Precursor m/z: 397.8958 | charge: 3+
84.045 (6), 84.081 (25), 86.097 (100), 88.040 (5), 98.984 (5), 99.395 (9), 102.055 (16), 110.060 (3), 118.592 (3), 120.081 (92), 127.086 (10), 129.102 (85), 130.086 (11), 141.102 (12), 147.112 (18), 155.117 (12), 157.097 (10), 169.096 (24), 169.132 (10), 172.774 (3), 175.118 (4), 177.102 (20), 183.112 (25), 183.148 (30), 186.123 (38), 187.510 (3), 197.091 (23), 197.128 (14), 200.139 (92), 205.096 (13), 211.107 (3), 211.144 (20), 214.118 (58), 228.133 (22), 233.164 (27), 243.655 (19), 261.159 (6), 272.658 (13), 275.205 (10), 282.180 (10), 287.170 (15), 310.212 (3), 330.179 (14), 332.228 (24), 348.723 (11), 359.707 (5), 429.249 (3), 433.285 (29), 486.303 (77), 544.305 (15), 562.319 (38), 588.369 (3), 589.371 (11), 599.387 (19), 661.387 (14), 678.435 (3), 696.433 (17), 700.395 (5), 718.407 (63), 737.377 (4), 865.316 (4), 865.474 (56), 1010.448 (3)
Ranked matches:
#1 VNIFGVETGKK 99%
Chemical formula: C54H90N14O16
Monoisotopic mass: 1190.6659 Da
Error: -0.3 ppm
Bond coverage: 8 of 10
Observed mass: 1190.666 Da
Residues the ladder does not order: V1-N2, E7-T8
Identified fragments: {"y1": 147.11, "y2": 275.21, "y3": 332.23, "y5": 562.32, "y6": 661.39, "y7": 718.41, "y7 2+": 359.71, "y8": 865.47, "b2": 214.12, "y1-H2O": 129.10, "y1-NH3": 130.09, "y5-H2O": 544.31, "y5-H2O 2+": 272.66, "y7-H2O": 700.40, "b2-NH3": 197.09, "a2": 186.12, "internal-GV": 157.10, "internal-FG-CO": 177.10, "internal-NI-CO": 200.14, "internal-FG": 205.10, "internal-NI": 228.13, "internal-IF-CO": 233.16, "internal-IF": 261.16, "internal-TGK": 287.17, "immonium E-H2O": 84.05, "immonium K-NH3": 84.08, "immonium L/I": 86.10, "immonium E": 102.06, "immonium F": 120.08}

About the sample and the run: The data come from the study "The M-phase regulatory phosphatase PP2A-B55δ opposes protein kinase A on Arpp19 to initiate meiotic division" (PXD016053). The sample was prepared from Xenopus laevis. The protease here was trypsin. Data acquired on Q Exactive Plus.